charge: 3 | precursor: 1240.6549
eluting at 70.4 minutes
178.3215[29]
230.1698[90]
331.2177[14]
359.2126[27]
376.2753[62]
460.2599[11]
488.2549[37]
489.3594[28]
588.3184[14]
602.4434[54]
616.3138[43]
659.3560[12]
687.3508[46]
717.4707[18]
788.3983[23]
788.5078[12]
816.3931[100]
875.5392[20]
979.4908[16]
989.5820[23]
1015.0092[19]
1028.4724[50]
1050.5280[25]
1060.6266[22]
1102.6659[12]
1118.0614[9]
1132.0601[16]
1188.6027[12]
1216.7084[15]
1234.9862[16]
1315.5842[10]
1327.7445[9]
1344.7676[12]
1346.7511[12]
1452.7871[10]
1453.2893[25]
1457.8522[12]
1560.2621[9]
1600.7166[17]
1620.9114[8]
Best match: (tmt)-EEQAEPDGTEVADK(tmt)AAYLQNLNSADLLK(tmt)
Match probability: 0.99
PTMs: a TMT 6/10/11-plex tag on the N-terminus, a TMT 6/10/11-plex tag on K14 and a TMT 6/10/11-plex tag on K28 | Chemical formula: C153[13C]12H266N37[15N]3O56 | Calculated monoisotopic mass: 3718.9510 Da | Explained intensity: 95% | Cleavages seen: 22 of 27 | Source protein: Myosin-1 (Myh1, Q5SX40) | Order taken from the database: P6-D7, G8-E10, V11-D13
Fragment matches:
178.3215[29] <?>
230.1698[90] <intact tag>
331.2177[14] <a1>
359.2126[27] <b1>
376.2753[62] <y1>
460.2599[11] <a2>
488.2549[37] <b2>
489.3594[28] <y2>
588.3184[14] <a3>
602.4434[54] <y3>
616.3138[43] <b3>
659.3560[12] <a4>
687.3508[46] <b4>
717.4707[18] <y4>
788.3983[23] <a5>
788.5078[12] <y5>
816.3931[100] <b5>
875.5392[20] <y6>
979.4908[16] <b14++>
989.5820[23] <y7>
1015.0092[19] <b15++>
1028.4724[50] <b7>
1050.5280[25] <b16++>
1060.6266[22] <y15++>
1102.6659[12] <y8>
1118.0614[9] <?>
1132.0601[16] <b17++>
1188.6027[12] <b18++>
1216.7084[15] <y9>
1234.9862[16] <precursor-NH3+++>
1315.5842[10] <b10>
1327.7445[9] <y10-NH3>
1344.7676[12] <y10>
1346.7511[12] <y21++>
1452.7871[10] <y23++>
1453.2893[25] <y23++ M+1>
1457.8522[12] <y11>
1560.2621[9] <?>
1600.7166[17] <b13>
1620.9114[8] <y12>

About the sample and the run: The sample was taken from Mus musculus. Conditions of this sample: strain: C57BL/6J; material: quadriceps muscle; extract: TiO2 phosphopeptide enrichment (acetyl-lysine flow-through); sex: female; mixed groups: young, aged, aged + Corylin, pooled reference. Digestion protease: trypsin. Note that the instrument was Orbitrap Fusion Lumos.